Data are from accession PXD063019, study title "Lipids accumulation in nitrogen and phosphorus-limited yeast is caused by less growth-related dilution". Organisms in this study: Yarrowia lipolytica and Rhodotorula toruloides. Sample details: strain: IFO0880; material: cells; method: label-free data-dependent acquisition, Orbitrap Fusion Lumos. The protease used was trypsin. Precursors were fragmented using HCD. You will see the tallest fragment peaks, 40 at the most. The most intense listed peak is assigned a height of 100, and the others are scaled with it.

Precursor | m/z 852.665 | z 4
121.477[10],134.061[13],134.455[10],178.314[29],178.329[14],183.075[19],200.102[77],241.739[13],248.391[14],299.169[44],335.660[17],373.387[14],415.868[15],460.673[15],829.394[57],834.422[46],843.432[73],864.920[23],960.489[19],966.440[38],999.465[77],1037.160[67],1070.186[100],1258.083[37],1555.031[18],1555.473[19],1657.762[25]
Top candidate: AQVIVMNHPGQIGNGYAPVLDC[Nethylmaleimide]HTAHIAC[Nethylmaleimide]K
Probability correct: 0.60
Explained peaks: y13 (1657.762), y13²⁺ (829.394), y14²⁺ (864.920), y22²⁺ (1258.083), y25³⁺ (966.440), y26³⁺ (999.465), y27³⁺ (1037.160), y28³⁺ (1070.186), b2 (200.102), b3 (299.169), b2-NH3 (183.075)